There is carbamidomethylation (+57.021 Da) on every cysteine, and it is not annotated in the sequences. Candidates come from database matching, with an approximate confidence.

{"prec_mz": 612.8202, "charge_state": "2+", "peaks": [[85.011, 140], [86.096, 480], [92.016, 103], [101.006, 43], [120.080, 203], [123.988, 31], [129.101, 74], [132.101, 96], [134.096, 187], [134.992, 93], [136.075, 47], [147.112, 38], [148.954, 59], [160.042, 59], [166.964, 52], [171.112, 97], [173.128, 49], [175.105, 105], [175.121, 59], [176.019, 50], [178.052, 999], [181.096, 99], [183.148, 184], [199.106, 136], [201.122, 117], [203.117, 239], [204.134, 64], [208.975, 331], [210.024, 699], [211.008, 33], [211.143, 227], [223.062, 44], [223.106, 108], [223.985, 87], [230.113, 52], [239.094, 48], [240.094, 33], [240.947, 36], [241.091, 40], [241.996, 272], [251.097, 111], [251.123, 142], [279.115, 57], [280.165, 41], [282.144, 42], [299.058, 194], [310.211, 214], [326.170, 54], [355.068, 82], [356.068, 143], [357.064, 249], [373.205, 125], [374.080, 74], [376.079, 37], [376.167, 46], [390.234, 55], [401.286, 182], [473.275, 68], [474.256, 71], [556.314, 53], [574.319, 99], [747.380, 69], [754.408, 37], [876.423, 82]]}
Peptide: FMPIVYTPTVG, 75%
Peaks accounted for: 175.105 -> y(2) +VG, 373.205 -> y(4) +PT, 474.256 -> y(5) +T, 279.115 -> b(2) +FM, 376.167 -> b(3) +P, 251.123 -> a(2), 86.096 -> imm L/I, 120.080 -> imm F, 136.075 -> imm Y

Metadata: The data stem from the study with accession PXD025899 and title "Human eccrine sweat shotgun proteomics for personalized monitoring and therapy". Sampled organism(s): Homo sapiens. The sample: material: eccrine sweat; clinical group: healthy. Proteins were proteolysed with trypsin. Mass spectrometer: Q Exactive Plus. Note that fragments of known charge are reported as if singly charged.